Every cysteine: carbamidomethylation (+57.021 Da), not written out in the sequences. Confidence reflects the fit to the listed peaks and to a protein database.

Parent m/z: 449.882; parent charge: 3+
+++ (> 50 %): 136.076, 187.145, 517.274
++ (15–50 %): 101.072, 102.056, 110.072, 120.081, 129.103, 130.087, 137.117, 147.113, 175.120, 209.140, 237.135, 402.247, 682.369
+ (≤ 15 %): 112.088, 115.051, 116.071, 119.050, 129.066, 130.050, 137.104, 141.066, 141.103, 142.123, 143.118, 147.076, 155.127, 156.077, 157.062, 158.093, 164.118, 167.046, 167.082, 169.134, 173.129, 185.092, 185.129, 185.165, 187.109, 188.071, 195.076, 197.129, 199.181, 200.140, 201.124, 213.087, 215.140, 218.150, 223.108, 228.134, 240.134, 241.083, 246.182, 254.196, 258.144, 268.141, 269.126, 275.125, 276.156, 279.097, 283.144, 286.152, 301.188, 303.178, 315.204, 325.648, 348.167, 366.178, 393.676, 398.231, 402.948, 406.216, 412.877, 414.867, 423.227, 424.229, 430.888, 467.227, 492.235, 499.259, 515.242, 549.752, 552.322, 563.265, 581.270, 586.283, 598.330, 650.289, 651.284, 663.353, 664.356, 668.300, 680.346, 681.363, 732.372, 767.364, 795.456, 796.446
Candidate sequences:
#1 HVETNSYDVQR - 99%
Modifications: none
Backbone bonds with an ion: 9 of 10
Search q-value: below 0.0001
Protein match: Villin-1 (VIL1, P09327)
Neutral mass: 1346.624 Da
Fragment matches: imm. Q (101.072); imm. E (102.056); imm. H (110.072); imm. R-NH3 (112.088); imm. Y (136.076); y1-NH3 (158.093); y1 (175.120); a2 (209.140); b2 (237.135); y2-NH3 (286.152); y2 (303.178); b6-H2O(2+) (325.648); b3-H2O (348.167); b3 (366.178); y3 (402.247); b4 (467.227); y4-H2O (499.259); y4 (517.274); b5-H2O (563.265); b5 (581.270); b6-H2O (650.289); b6 (668.300); y5 (680.346); y6 (767.364)

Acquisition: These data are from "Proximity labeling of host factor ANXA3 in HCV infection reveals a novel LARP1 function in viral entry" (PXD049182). The proteins had been digested by trypsin. Spectra were acquired by HCD fragmentation; the instrument was Q Exactive.